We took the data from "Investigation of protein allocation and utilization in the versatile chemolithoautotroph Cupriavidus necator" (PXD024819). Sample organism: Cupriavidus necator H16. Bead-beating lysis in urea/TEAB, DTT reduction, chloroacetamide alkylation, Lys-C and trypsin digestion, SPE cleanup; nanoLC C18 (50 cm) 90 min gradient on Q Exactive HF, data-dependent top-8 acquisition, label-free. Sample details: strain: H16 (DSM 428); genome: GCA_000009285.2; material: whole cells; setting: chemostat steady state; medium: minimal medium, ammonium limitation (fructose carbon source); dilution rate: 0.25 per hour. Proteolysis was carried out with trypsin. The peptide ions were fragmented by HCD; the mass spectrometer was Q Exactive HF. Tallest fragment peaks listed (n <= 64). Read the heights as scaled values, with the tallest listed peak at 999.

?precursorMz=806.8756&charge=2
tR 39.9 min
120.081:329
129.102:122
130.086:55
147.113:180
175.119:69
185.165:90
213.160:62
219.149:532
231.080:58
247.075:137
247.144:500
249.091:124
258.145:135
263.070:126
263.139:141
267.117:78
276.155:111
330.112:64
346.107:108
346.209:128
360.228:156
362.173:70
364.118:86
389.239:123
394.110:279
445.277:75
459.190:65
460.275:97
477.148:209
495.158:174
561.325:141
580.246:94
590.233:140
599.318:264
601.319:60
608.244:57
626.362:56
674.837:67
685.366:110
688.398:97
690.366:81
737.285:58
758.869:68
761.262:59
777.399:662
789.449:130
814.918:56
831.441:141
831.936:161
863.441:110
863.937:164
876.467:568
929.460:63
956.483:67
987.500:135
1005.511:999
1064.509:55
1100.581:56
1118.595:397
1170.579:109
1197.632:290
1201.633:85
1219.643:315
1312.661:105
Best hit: M(ox)DMTLEVSETALEK
P(correct): 0.55
Runners-up: MDM(ox)TLEVSETALEK (0.45)
The fragments leave the site open.
Protein: Chaperone protein ClpB (clpB1, Q0K9H5); Observed mass: 1611.737 Da
Interpreted peaks, taking the likeliest candidate: [(1005.51, "y9"), (777.40, "y7"), (876.47, "y8"), (1118.60, "y10"), (1219.64, "y11"), (394.11, "b3"), (477.15, "b4-H2O"), (147.11, "y1"), (495.16, "b4"), (561.33, "y5"), (590.23, "b5-H2O"), (247.08, "DM internal"), (258.15, "y2-H2O"), (987.50, "y9-H2O"), (263.07, "b2"), (389.24, "y3"), (129.10, "y1-H2O"), (276.16, "y2"), (460.28, "y4"), (580.25, "a5"), (1201.63, "y11-H2O"), (690.37, "y6"), (330.11, "b3-CH4SO"), (601.32, "y11-H2O 2+"), (737.29, "b6"), (608.24, "b5"), (1100.58, "y10-H2O"), (130.09, "y1-NH3")]